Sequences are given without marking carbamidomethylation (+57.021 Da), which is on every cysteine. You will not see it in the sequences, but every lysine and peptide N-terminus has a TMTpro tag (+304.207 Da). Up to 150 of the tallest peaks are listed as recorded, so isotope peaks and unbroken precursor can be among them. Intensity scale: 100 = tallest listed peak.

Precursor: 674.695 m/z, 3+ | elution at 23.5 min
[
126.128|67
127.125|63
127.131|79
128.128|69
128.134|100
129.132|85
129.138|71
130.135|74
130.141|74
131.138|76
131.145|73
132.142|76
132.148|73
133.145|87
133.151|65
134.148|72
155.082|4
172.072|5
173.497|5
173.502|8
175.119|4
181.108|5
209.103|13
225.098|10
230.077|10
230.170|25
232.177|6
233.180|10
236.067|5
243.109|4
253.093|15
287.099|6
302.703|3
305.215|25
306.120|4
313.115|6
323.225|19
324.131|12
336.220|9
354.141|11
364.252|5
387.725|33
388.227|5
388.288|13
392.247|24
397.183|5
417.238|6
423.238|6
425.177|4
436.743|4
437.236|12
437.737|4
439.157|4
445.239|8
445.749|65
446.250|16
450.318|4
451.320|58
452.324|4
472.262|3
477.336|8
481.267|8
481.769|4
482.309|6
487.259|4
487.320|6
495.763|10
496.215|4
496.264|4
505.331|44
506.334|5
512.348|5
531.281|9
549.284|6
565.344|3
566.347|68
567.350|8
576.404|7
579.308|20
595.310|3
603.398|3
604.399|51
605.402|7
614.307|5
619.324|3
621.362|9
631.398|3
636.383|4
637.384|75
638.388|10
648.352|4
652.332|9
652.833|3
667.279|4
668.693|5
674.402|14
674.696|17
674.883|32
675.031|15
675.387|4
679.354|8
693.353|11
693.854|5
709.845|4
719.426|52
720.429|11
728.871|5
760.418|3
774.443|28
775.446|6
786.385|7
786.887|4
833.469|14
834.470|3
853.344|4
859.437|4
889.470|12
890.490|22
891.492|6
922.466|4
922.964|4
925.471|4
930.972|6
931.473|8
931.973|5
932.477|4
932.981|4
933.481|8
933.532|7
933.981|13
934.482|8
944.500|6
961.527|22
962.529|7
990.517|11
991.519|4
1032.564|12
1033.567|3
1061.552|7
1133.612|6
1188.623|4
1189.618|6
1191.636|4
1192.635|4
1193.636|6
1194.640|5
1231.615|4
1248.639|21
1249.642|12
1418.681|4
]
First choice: SLVDNGAATDHADK [0.99]
Intensity explained: 81%
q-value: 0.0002
Fragment matches: 128.13 = reporter ion | 133.15 = reporter ion | 129.13 = reporter ion | 127.13 = reporter ion | 131.14 = reporter ion | 132.14 = reporter ion | 637.38 = y3 | 130.14 = reporter ion | 130.14 = reporter ion | 132.15 = reporter ion | 131.15 = reporter ion | 134.15 = reporter ion | 129.14 = reporter ion | 128.13 = reporter ion | 566.35 = y2 | 126.13 = reporter ion | 133.15 = reporter ion | 127.13 = reporter ion | 451.32 = y1 | 719.43 = b4 | 604.40 = b3 | 505.33 = b2 | 387.73 = y4^2 | 774.44 = y4 | 305.22 = tag ion | 392.25 = b1 | 890.49 = b6 | 961.53 = b7 | 1248.64 = b10 | 674.70 = precursor^3 | 675.03 = precursor^3 13C | 253.09 = int. DH | 833.47 = b5 | 209.10 = int. HA | 889.47 = y5 | 1249.64 = b10 13C | 324.13 = int. DHA | 1032.56 = b8 | 720.43 = b4 13C | 990.52 = y6 | 693.35 = b11^2 | 354.14 = int. TDH | 638.39 = y3 13C | 225.10 = int. DH-CO | 495.76 = y6^2 | 230.08 = int. DN | 531.28 = y7^2 | 652.33 = y10^2 | 477.34 = a2 | 445.24 = y5^2 | 567.35 = y2 13C | 605.40 = b3 13C | 962.53 = b7 13C | 786.39 = b13^2 | 1061.55 = y7 | 576.40 = a3 | 933.53 = a7 | 487.32 = b2-H2O | 287.10 = int. DNG | 891.49 = b6 13C | 1189.62 = y9 | 1133.61 = b9 | 775.45 = y4 13C | 944.50 = b7-NH3 | 388.23 = y4^2 13C | 181.11 = int. HA-CO | 728.87 = b12^2 | 506.33 = b2 13C | 668.69 = precursor-H2O^3 | 693.85 = b11^2 13C | 172.07 = int. NG | 364.25 = a1 | 1231.62 = b10-NH3 | 1418.68 = y11 | 452.32 = y1 13C | 991.52 = y6 13C | 496.26 = y6^2 13C | 243.11 = int. NGA | 709.85 = y11^2 | 425.18 = int. ATDH | 439.16 = int. DHAD | 786.89 = b13^2 13C | 652.83 = y10^2 13C | 595.31 = y9^2 | 1033.57 = b8 13C | 834.47 = b5 13C

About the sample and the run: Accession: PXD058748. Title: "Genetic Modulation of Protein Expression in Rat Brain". Sample from Rattus norvegicus. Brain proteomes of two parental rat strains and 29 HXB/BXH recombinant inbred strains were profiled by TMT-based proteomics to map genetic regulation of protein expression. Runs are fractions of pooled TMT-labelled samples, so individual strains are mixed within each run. Experimental condition: material: whole brain. The sample was digested using trypsin. Data were collected with HCD fragmentation on Orbitrap Fusion.